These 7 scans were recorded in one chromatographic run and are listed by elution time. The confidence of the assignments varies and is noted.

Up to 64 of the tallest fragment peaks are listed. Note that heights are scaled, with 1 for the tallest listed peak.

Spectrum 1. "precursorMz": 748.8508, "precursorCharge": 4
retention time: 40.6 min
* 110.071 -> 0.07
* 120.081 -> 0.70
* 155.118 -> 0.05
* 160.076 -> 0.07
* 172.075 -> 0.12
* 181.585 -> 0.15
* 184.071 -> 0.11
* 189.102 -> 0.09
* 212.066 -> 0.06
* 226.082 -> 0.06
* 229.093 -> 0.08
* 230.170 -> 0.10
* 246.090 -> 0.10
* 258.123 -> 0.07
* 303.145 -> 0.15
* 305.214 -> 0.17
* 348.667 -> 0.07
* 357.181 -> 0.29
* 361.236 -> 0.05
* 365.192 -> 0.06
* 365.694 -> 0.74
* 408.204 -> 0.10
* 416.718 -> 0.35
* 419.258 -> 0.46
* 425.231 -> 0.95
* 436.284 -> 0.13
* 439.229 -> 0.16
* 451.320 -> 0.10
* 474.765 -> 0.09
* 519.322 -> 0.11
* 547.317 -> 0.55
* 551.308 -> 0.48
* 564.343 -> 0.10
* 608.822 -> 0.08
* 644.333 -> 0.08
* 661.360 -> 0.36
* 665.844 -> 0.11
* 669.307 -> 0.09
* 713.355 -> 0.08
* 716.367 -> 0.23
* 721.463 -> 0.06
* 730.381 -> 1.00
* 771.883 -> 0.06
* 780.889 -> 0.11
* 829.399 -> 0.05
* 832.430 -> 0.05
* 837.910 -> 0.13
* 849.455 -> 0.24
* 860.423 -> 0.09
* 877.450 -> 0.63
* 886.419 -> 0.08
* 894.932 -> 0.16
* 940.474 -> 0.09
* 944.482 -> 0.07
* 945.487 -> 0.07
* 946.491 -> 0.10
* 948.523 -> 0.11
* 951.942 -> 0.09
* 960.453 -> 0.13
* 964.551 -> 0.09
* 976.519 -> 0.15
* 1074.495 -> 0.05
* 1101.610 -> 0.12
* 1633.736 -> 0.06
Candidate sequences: none found

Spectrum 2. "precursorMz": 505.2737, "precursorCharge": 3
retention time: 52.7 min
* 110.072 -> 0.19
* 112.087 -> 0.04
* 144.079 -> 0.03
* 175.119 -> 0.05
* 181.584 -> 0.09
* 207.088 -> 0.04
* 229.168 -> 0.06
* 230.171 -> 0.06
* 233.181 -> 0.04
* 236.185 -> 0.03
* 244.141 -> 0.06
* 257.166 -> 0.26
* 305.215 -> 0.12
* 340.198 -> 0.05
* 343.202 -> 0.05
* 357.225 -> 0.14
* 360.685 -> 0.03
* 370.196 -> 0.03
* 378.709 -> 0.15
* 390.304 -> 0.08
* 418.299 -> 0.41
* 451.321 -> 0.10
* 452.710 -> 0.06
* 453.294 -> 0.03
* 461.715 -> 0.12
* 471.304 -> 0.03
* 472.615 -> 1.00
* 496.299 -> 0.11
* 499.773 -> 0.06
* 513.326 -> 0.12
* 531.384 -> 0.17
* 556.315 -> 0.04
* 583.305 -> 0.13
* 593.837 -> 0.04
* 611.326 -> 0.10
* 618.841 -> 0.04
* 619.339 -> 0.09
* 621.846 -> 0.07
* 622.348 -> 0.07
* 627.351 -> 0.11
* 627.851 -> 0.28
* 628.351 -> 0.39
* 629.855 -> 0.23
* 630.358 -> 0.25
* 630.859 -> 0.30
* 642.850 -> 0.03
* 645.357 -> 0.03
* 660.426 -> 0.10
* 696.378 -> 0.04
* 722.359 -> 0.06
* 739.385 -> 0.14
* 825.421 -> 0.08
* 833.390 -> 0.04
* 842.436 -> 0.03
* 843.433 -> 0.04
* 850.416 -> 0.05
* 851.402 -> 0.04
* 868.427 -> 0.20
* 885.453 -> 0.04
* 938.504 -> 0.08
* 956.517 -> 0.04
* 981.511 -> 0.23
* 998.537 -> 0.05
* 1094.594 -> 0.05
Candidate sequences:
1) (+304.21)-LIEQDRLS(+79.97)R [confident, 99%]
Calculated monoisotopic mass: 1512.7986 Da | Matched intensity: 44% | From protein: Kelch domain-containing protein (PF3D7_1210600, Q8I5U3) | Residues: 1049-1057 | Order not shown by the fragments: Q4-S8
Interpreted peaks: 175.119 (y1) | 418.299 (b1) | 531.384 (b2) | 660.426 (b3) | 244.141 (y2-H3PO4) | 357.225 (y3-H3PO4) | 513.326 (y4-H3PO4) | 257.166 (y4-H3PO4²⁺) | 628.351 (y5-H3PO4) | 378.709 (y6-H3PO4²⁺) | 885.453 (y7-H3PO4) | 998.537 (y8-H3PO4) | 499.773 (y8-H3PO4²⁺) | 390.304 (a1) | 472.615 (precursor-H3PO4³⁺) | 112.087 (immonium R-NH3) | 305.215 (cleaved tag)

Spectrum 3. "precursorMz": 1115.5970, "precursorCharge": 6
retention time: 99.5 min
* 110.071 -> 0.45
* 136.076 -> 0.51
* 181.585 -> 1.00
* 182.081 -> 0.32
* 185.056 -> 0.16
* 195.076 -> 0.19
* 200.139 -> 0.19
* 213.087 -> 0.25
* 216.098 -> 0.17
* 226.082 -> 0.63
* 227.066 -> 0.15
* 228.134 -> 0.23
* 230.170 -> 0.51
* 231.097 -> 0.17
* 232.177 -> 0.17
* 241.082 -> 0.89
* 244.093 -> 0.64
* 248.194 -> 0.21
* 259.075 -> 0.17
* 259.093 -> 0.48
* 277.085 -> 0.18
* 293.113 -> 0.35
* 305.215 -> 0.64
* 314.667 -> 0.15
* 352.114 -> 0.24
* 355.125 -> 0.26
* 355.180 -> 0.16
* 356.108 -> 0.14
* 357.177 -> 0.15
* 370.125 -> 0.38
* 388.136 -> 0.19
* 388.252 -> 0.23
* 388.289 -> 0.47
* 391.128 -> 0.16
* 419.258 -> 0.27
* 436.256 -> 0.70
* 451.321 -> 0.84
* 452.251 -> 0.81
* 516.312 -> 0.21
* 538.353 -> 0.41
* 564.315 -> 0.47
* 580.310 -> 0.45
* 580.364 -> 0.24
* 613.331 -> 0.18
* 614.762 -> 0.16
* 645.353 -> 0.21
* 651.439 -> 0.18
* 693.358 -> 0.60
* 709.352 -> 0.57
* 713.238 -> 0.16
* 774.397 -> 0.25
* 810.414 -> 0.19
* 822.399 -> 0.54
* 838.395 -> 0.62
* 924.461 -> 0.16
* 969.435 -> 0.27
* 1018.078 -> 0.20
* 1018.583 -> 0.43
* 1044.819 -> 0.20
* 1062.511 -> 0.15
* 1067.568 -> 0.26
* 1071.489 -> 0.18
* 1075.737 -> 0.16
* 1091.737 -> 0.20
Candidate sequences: unidentified

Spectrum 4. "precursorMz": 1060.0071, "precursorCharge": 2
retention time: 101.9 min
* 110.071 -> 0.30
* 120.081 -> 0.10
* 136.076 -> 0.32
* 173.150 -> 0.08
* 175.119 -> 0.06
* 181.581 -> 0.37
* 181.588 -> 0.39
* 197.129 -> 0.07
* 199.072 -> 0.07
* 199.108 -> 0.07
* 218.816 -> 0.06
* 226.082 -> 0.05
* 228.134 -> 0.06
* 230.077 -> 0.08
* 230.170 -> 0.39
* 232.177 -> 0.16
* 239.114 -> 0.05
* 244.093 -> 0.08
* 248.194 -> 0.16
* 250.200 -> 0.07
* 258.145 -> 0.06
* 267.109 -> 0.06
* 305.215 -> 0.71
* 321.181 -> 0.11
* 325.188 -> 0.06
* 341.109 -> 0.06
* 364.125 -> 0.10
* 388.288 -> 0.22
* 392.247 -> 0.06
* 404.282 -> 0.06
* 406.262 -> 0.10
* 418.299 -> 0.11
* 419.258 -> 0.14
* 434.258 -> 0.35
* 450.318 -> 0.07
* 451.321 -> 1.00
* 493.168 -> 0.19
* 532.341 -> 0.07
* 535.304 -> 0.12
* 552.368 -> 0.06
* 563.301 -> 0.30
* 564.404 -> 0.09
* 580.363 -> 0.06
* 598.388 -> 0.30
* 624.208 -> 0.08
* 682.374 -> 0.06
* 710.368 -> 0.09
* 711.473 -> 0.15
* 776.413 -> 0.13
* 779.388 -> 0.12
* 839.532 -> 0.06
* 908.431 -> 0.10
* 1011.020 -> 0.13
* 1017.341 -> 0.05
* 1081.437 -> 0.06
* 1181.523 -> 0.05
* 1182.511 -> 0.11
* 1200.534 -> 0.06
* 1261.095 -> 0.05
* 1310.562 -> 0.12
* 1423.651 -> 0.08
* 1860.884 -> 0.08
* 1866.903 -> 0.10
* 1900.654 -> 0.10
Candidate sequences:
1) (+304.21)-EEFS(+79.97)EC(+57.02)NQLFK(+304.21) [confident, 99%]
Calculated monoisotopic mass: 2117.9990 Da | Matched intensity: 43% | From protein: Crossover junction endonuclease MUS81 (PF3D7_1449400, Q8IKY1) | Residues: 481-491 | Order not shown by the fragments: S4-N7
Interpreted peaks: 451.321 (y1) | 598.388 (y2) | 711.473 (y3) | 839.532 (y4) | 434.258 (b1) | 563.301 (b2) | 710.368 (b3) | 779.388 (b4-H3PO4) | 908.431 (b5-H3PO4) | 1182.511 (b7-H3PO4) | 1310.562 (b8-H3PO4) | 1423.651 (b9-H3PO4) | 406.262 (a1) | 535.304 (a2) | 682.374 (a3) | 1011.020 (precursor-H3PO4²⁺) | 120.081 (immonium F) | 305.215 (cleaved tag)

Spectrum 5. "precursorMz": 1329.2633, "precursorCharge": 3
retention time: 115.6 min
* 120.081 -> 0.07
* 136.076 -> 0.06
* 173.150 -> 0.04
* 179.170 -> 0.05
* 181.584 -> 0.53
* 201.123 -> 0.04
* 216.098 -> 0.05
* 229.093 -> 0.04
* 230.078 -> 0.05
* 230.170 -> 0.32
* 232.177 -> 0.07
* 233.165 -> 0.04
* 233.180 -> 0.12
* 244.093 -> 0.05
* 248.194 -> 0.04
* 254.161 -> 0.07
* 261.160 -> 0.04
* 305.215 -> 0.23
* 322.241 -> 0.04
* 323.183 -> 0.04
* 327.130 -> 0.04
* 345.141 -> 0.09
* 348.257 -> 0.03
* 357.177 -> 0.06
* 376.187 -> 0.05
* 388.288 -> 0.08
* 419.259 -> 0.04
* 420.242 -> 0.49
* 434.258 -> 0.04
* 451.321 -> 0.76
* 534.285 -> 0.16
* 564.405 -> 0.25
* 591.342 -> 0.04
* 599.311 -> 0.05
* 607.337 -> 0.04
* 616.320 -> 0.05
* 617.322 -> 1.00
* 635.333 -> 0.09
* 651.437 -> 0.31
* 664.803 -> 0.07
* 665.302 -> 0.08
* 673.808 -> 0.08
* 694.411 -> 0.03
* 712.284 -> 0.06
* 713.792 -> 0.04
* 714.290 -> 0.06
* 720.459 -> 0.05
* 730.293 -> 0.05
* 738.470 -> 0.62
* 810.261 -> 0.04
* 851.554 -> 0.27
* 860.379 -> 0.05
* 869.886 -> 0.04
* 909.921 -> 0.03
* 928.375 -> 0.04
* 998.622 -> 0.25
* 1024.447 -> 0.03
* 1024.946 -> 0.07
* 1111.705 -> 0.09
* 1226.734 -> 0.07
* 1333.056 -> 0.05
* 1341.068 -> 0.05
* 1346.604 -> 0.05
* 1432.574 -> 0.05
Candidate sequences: no reliable match

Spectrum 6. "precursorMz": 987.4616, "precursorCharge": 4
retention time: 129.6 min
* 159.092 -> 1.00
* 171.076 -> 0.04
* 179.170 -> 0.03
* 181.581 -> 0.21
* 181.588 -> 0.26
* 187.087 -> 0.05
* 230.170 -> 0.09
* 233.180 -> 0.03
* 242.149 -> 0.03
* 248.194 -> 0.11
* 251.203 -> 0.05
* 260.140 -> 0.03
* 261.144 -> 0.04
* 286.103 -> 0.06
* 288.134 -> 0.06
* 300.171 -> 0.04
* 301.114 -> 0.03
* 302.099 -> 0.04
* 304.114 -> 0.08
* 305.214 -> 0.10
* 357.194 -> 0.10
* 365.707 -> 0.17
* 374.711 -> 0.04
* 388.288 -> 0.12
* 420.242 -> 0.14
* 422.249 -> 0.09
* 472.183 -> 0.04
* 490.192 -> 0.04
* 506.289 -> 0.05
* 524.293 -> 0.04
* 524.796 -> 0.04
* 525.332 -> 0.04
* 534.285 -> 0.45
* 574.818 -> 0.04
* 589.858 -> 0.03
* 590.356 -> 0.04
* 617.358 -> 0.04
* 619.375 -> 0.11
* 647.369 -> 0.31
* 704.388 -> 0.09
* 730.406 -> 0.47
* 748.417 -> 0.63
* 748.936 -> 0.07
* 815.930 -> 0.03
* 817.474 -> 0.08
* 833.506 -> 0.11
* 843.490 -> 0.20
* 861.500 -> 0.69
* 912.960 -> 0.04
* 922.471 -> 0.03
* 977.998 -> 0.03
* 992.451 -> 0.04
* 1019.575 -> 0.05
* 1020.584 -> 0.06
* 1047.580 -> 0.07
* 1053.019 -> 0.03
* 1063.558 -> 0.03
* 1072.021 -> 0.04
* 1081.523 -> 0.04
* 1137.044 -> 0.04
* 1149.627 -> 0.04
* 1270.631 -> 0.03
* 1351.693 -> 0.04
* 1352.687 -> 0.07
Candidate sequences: not identified

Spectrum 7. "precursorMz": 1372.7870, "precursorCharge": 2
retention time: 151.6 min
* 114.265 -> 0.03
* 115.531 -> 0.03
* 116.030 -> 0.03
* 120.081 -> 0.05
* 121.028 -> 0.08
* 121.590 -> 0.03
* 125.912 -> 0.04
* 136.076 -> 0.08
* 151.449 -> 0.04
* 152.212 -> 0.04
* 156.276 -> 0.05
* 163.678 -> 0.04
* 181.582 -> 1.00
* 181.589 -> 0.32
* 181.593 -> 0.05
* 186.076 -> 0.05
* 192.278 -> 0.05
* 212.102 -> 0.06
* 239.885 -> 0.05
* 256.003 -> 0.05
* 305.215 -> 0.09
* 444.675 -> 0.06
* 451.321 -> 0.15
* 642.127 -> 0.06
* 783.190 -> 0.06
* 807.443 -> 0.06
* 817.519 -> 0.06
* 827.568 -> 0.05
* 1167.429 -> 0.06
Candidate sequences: not identified

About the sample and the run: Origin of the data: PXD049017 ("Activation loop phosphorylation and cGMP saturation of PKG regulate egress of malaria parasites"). Organism of origin: Plasmodium falciparum 3D7. Sample details: strain: 3D7; material: schizonts; treatment: compound 2 for 2 h then washout for 15 min; extract: phosphopeptides (SMOAC TiO2 and Fe-NTA), high pH reversed-phase fraction; tmt mix: PKG-GFP control, pkg T695A and pkg T695E lines (rapamycin treated), 3 biological x 2 technical replicates; fraction: 4. Digested with trypsin. Spectra were acquired by HCD fragmentation; the instrument was Orbitrap Eclipse.